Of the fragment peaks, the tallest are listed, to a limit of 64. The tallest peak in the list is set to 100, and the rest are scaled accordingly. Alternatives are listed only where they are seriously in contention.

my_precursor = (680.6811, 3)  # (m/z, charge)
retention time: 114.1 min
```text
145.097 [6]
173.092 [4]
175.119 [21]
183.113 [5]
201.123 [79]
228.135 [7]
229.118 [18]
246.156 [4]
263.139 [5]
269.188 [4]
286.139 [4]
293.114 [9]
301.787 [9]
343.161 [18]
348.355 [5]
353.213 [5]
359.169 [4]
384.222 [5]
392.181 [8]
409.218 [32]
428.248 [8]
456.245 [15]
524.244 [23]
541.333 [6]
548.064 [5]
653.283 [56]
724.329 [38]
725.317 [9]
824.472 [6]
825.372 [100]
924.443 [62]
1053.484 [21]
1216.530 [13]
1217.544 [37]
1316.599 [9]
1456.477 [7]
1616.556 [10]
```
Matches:
1. DIGGLIGVVYEVTAEDYAR: 99%
Modified residues: none
Bond coverage: 13 of 18
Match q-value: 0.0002
Source protein: gamma-glutamylcyclotransferase (SMACR_01426, A0A8S8ZQE8)
Residues: 200-218
Neutral mass: 2039.021 Da
Specificity: one end was not made by the enzyme
Stretches of unproven order: D1-I2, I6-Y10
Explained peaks: 145.097 int TA-CO; 173.092 int TA; 175.119 y1+; 201.123 a2+; 228.135 int IGG; 229.118 b2+; 246.156 y2+; 263.139 int VY; 286.139 b3+; 293.114 int YE; 343.161 b4+; 392.181 int VYE; 409.218 y3+; 428.248 a5+; 456.245 b5+; 524.244 y4+; 653.283 y5+; 724.329 y6+; 825.372 y7+; 924.443 y8+; 1053.484 y9+

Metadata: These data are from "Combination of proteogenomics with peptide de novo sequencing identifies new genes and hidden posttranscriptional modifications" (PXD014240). Sample from Sordaria macrospora. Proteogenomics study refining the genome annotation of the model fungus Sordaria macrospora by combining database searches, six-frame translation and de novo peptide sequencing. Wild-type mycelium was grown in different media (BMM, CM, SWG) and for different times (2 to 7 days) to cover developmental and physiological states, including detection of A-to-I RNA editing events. Sample details: strain: R19027 (wild type); genotype: wild type; genome: PRJNA391581; material: mycelium; time: 7 days; medium: BMM liquid medium; method: trypsin digestion, pH 8. Peptides were generated by digestion with trypsin.